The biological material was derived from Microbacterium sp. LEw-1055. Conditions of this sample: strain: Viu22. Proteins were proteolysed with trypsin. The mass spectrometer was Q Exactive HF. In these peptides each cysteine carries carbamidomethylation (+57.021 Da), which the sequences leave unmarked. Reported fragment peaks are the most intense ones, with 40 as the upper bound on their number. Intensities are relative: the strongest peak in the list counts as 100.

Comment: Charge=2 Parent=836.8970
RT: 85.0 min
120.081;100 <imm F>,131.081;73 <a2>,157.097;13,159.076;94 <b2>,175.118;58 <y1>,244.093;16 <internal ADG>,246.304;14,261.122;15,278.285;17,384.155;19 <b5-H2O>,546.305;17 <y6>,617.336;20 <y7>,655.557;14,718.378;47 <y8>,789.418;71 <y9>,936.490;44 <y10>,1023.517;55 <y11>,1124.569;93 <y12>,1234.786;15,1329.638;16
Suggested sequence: SAADGFTSFATAAAGATR
Match confidence: 0.99
Other candidates: none in contention
Modified residues: none
Molecular formula: C71H109N21O26
Calculated monoisotopic mass: 1671.7853 Da
Share of listed intensity explained: 87%
Backbone bonds with an ion: 9 of 17
Measured neutral mass: 1671.779 Da